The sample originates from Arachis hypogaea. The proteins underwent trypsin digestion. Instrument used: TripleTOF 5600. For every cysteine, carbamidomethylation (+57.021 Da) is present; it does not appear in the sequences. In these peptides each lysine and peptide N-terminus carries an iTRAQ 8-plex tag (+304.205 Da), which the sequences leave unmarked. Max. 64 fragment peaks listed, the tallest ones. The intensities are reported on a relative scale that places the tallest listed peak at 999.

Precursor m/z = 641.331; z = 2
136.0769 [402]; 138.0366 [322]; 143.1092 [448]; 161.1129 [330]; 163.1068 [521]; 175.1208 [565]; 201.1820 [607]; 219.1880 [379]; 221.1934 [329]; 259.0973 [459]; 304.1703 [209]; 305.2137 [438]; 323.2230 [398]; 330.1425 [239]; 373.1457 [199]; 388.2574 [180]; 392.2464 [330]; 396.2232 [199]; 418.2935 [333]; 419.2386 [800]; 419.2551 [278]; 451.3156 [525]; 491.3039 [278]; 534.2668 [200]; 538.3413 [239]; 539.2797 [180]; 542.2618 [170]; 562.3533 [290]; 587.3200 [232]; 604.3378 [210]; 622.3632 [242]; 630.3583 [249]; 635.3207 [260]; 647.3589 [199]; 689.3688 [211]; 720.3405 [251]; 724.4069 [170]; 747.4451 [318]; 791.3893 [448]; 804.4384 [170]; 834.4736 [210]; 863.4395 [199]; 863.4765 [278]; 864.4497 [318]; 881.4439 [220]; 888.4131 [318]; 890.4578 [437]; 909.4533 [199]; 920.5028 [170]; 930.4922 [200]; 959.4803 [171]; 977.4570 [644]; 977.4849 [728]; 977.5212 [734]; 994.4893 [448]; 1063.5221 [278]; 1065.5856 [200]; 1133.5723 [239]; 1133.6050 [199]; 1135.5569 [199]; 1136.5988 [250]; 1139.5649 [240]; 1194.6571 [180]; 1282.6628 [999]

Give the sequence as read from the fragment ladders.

The precursor ion (m/z 641.331, charge 2+) has a neutral mass of 1280.647 Da.

y series | from C-terminus | start H2O + H+ (19.018):
y1 175.1208: +156.1030 = R
y3 419.2386: +244.1178 = a gap that may be F + P, or L/I + M (this step gives no order)
y4 534.2668: +115.0282 = D
y5 720.3405: +186.0737 = W
y6 791.3893: +71.0488 = A
y7 890.4578: +99.0685 = V
Final y -> MH+: 391.20 = S with the terminal +304.21

The b ions, taken from the N-terminus, build up from a proton (1.007):
b1 392.2464: +391.2391 = S with the terminal +304.21
b2 491.3039: +99.0575 = V
b3 562.3533: +71.0494 = A
b ion 994.4893: +432.1360 = a stretch that the mass alone does not identify
Step from the final b ion to the whole peptide (MH+ - H2O): 269.15 = a stretch that the mass alone does not identify

The complement of y 419.2386 lies 131.07 from b 994.4893: M
The complement of y 175.1208 lies 113.05 from b 994.4893: L/I

Result: SVAWDMLR, 1280.685 Da (calculated). Telling L from I takes more than these masses.

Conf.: near certain, 99%
What each peak is:
175.1208  y1 +R
419.2386  y3 +ML
534.2668  y4 +D
720.3405  y5 +W
791.3893  y6 +A
890.4578  y7 +V
392.2464  b1 +S
491.3039  b2 +V
562.3533  b3 +A
863.4395  b5 +WD
994.4893  b6 +M
373.1457  AWD internal